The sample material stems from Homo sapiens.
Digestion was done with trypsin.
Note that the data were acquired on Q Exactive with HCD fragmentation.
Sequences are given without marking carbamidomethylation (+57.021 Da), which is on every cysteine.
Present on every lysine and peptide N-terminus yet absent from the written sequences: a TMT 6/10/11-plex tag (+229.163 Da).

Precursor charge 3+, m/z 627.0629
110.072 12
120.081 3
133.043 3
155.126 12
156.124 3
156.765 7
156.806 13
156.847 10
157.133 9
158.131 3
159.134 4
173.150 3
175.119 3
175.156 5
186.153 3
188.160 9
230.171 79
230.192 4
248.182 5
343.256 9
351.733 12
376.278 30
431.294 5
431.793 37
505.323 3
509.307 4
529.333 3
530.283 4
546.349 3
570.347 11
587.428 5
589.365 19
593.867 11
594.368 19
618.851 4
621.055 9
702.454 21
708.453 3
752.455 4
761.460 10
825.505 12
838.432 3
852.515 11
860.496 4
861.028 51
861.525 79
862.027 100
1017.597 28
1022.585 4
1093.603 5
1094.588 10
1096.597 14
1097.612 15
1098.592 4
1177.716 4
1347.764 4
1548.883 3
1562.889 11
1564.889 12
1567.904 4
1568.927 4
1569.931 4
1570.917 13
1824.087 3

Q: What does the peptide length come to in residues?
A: 8 amino acid residues.

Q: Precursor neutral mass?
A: The m/z less the proton mass (1.00728), all multiplied by 3, is 1878.167 Da.

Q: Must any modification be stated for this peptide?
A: No modification to report.

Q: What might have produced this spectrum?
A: KDSLDKEK (prob. 0.95)

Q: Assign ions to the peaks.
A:
tag ion: 230.171
b2²⁺: 351.733
y1: 376.278
y3²⁺: 431.793
y2: 505.323
b5²⁺: 509.307
b1: 587.428
y6²⁺: 589.365
precursor-H2O³⁺: 621.055
b2: 702.454
b7²⁺: 752.455
b5: 1017.597
y6: 1177.716

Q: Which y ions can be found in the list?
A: y1, y2, y3 and y6.

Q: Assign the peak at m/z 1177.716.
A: The m/z 1177.716 peak is y6, meaning the last 6 residues (SLDKEK), charge 1+.

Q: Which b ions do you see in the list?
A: b1, b2, b5 and b7.

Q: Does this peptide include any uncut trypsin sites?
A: Yes; the enzyme missed 2, after K1 and K6.